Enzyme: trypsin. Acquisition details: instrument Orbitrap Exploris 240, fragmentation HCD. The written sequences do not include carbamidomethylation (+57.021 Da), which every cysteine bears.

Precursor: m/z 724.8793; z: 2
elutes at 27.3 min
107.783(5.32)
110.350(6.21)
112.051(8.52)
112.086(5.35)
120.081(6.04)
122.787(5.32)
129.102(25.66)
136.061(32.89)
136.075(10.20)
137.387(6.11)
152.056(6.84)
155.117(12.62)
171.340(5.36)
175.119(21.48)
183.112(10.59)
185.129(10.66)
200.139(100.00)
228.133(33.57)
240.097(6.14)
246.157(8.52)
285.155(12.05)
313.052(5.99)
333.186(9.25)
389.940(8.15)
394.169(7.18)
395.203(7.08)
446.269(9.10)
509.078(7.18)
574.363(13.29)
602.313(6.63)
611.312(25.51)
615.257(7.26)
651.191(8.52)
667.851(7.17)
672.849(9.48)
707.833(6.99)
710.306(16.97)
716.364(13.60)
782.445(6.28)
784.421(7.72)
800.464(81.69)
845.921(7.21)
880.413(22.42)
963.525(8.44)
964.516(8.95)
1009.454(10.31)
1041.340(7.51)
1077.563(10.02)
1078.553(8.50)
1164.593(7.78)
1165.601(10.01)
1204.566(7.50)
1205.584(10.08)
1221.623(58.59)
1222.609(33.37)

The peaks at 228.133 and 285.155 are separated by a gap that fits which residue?
The spacing comes out at 57.022. That corresponds to glycine (G), residue mass 57.021.

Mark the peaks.
112.086 Imm-R-NH3
136.075 Imm-Y
175.119 y1
200.139 a2
228.133 b2
246.157 y2
285.155 b3
333.186 y3
446.269 y4
574.363 y5
602.313 b11^2
611.312 y11^2
667.851 y12^2
716.364 prec-NH3^2
782.445 y7-H2O
800.464 y7
963.525 y8
1077.563 y9
1164.593 y10
1165.601 y10 iso1
1221.623 y11

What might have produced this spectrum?
NIGSNYPEKLSAR (confidence 0.99)

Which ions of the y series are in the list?
y1, y2, y3, y4, y5, y7, y8, y9, y10, y11 and y12.